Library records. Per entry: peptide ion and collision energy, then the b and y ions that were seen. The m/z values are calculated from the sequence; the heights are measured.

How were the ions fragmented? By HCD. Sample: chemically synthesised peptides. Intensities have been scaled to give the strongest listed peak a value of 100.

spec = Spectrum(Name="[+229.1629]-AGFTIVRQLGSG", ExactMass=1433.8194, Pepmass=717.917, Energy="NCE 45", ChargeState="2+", ms2=[
    (163.071,13,"y2"),
    (301.207,32,"b1"),
    (358.229,29,"b2"),
    (487.803,13,"b7^2"),
    (505.297,41,"b3"),
    (606.345,100,"b4"),
    (617.337,8,"y6"),
    (716.405,6,"y7"),
    (719.429,71,"b5"),
    (818.497,19,"b6"),
    (829.489,8,"y8"),
    (930.537,8,"y9"),
    (974.598,5,"b7"),
    (1134.627,10,"y11")
])

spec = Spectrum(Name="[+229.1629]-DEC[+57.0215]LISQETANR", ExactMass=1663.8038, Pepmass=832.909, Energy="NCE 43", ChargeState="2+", ms2=[
    (175.119,60,"y1"),
    (289.162,11,"y2"),
    (345.197,63,"b1"),
    (360.199,13,"y3"),
    (461.247,35,"y4"),
    (474.240,47,"b2"),
    (590.289,6,"y5"),
    (634.270,100,"b3"),
    (718.348,6,"y6"),
    (747.354,93,"b4"),
    (805.380,21,"y7"),
    (860.439,40,"b5"),
    (918.464,11,"y8"),
    (947.471,16,"b6"),
    (1031.548,7,"y9"),
    (1075.529,6,"b7"),
    (1191.579,10,"y10"),
    (1204.572,5,"b8"),
    (1320.621,19,"y11")
])

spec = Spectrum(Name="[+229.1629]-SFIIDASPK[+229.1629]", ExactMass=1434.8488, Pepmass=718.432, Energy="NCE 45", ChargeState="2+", ms2=[
    (316.202,11,"y4^2"),
    (317.202,93,"b1"),
    (376.276,33,"y1"),
    (464.271,100,"b2"),
    (473.328,84,"y2"),
    (560.361,15,"y3"),
    (577.355,52,"b3"),
    (631.398,15,"y4"),
    (690.439,10,"b4"),
    (746.425,6,"y5"),
    (805.466,55,"b5"),
    (859.509,4,"y6"),
    (876.503,9,"b6"),
    (963.535,4,"b7")
])

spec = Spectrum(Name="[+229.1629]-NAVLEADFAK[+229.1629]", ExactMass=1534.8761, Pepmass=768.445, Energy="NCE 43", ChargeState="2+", ms2=[
    (344.213,68,"b1"),
    (376.276,36,"y1"),
    (415.250,100,"b2"),
    (447.313,21,"y2"),
    (514.319,63,"b3"),
    (594.381,35,"y3"),
    (627.403,22,"b4"),
    (709.408,9,"y4"),
    (756.445,20,"b5"),
    (780.445,12,"y5"),
    (827.482,5,"b6"),
    (909.488,6,"y6"),
    (942.509,22,"b7"),
    (1022.572,9,"y7")
])

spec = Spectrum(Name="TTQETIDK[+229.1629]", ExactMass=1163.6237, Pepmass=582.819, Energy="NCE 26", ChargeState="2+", ms2=[
    (203.103,9,"b2"),
    (331.161,8,"b3"),
    (376.276,29,"y1"),
    (460.204,18,"b4"),
    (481.771,24,"y6^2"),
    (491.303,100,"y2"),
    (532.295,4,"y7^2"),
    (561.251,13,"b5"),
    (604.387,61,"y3"),
    (674.336,4,"b6"),
    (705.434,79,"y4"),
    (834.477,58,"y5"),
    (962.536,13,"y6")
])

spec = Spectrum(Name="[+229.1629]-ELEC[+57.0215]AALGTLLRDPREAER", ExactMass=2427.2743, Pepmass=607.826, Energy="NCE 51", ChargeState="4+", ms2=[
    (175.119,57,"y1"),
    (304.162,3,"y2"),
    (330.675,8,"y5^2"),
    (359.213,39,"b1"),
    (375.199,17,"y3"),
    (379.201,100,"y6^2"),
    (472.297,20,"b2"),
    (504.241,30,"y4"),
    (601.339,25,"b3"),
    (757.395,1,"y6"),
    (761.370,17,"b4"),
    (778.937,1,"b12^2"),
    (832.407,15,"b5"),
    (836.451,1,"b13^2"),
    (903.444,15,"b6"),
    (1016.528,3,"b7"),
    (1073.550,3,"b8")
])

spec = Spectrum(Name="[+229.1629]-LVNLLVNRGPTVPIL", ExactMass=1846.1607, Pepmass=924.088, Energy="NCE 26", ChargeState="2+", ms2=[
    (245.186,2,"y2"),
    (342.239,43,"y3"),
    (343.254,18,"b1"),
    (441.307,3,"y4"),
    (442.323,16,"b2"),
    (556.366,6,"b3"),
    (576.377,3,"b8^2"),
    (604.887,3,"b9^2"),
    (639.408,2,"y6"),
    (669.450,9,"b4"),
    (696.429,3,"y7"),
    (703.938,9,"b11^2"),
    (753.472,100,"b12^2"),
    (782.534,9,"b5"),
    (801.998,7,"b13^2"),
    (852.530,3,"y8"),
    (858.540,43,"b14^2"),
    (881.602,9,"b6"),
    (966.573,5,"y9"),
    (995.645,1,"b7"),
    (1065.641,6,"y10"),
    (1151.746,3,"b8"),
    (1178.726,5,"y11"),
    (1291.810,2,"y12"),
    (1405.853,6,"y13"),
    (1406.868,3,"b11"),
    (1504.921,5,"y14"),
    (1505.937,16,"b12")
])

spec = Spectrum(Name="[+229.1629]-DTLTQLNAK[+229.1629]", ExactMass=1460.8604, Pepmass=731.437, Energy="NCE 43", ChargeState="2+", ms2=[
    (345.197,100,"b1"),
    (376.276,67,"y1"),
    (446.245,95,"b2"),
    (447.313,48,"y2"),
    (559.329,54,"b3"),
    (561.356,52,"y3"),
    (660.377,52,"b4"),
    (674.440,32,"y4"),
    (788.435,64,"b5"),
    (802.498,15,"y5"),
    (901.519,23,"b6"),
    (903.546,21,"y6"),
    (1015.562,21,"b7"),
    (1086.599,7,"b8"),
    (1117.678,4,"y8")
])

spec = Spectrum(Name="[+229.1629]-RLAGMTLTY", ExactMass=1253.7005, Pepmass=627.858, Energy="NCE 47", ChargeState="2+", ms2=[
    (182.081,100,"y1"),
    (283.129,32,"y2"),
    (314.211,34,"b4^2"),
    (379.731,30,"b5^2"),
    (386.271,36,"b1"),
    (430.255,24,"b6^2"),
    (486.797,5,"b7^2"),
    (499.355,6,"b2"),
    (570.393,10,"b3"),
    (627.414,58,"b4"),
    (758.454,43,"b5"),
    (859.502,34,"b6")
])

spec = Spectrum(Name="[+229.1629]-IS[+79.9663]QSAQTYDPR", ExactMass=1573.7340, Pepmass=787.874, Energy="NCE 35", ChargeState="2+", ms2=[
    (175.119,12,"y1"),
    (272.172,100,"y2"),
    (343.254,5,"b1"),
    (1303.577,1,"b9")
])

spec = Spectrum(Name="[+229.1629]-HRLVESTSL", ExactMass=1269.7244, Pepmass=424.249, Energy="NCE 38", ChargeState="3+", ms2=[
    (110.071,37,"imm. H"),
    (132.102,100,"y1"),
    (219.134,38,"y2"),
    (262.169,22,"b2^2"),
    (318.711,14,"b3^2"),
    (367.229,10,"b1"),
    (368.245,28,"b4^2"),
    (432.766,99,"b5^2"),
    (476.282,50,"b6^2"),
    (523.330,4,"b2"),
    (526.806,29,"b7^2"),
    (570.322,11,"b8^2"),
    (735.483,4,"b4"),
    (864.525,8,"b5")
])